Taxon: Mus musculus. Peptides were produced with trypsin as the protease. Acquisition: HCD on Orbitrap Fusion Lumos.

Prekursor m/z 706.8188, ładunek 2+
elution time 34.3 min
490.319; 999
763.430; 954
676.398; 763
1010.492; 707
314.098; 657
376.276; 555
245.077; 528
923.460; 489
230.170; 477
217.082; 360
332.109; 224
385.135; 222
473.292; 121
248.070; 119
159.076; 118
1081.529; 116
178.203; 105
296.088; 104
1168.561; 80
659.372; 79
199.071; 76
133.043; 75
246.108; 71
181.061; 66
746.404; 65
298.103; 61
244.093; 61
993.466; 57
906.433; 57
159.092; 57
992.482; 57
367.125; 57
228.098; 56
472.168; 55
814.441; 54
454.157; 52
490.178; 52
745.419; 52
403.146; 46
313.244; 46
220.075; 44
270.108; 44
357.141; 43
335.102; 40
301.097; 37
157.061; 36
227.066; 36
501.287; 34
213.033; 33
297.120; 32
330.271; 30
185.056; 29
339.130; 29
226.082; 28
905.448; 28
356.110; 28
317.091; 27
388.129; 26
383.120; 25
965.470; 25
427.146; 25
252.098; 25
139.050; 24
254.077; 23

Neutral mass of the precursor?
The m/z less the proton mass (1.00728), all multiplied by 2, is 1411.623 Da.

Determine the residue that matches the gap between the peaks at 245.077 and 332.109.
The match is serine (S): gap 87.032, residue mass 87.032.

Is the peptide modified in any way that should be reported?
Yes, specifically carbamidomethylation on C6 and a TMT 6/10/11-plex tag on K10.

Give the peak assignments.
m/z 376.276: y1
m/z 490.319: y2
m/z 676.398: y3
m/z 763.430: y4
m/z 923.460: y5
m/z 1010.492: y6
m/z 1081.529: y7
m/z 1168.561: y8
m/z 245.077: b2
m/z 332.109: b3
m/z 403.146: b4
m/z 490.178: b5
m/z 473.292: y2-17
m/z 659.372: y3-17
m/z 745.419: y4-18
m/z 746.404: y4-17
m/z 905.448: y5-18
m/z 906.433: y5-17
m/z 992.482: y6-18
m/z 993.466: y6-17
m/z 227.066: b2-18
m/z 314.098: b3-18
m/z 385.135: b4-18
m/z 472.168: b5-18
m/z 217.082: a2
m/z 159.076: internal SA
m/z 220.075: internal SC(+57.02)-28
m/z 228.098: internal SAS-18
m/z 246.108: internal SAS
m/z 248.070: internal SC(+57.02)
m/z 317.091: internal SC(+57.02)S-18
m/z 335.102: internal SC(+57.02)S
m/z 133.043: imm(C(cam))
m/z 159.092: imm(W)
m/z 230.170: whole tag

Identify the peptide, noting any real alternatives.
DESASC(+57.02)SWNK(+229.16)
Assignment confidence: high, 99%

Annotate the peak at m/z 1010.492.
The peak at m/z 1010.492 comes from y6, that is, the last 6 residues (SCSWNK), charge 1+.

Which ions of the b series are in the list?
b2, b3, b4 and b5.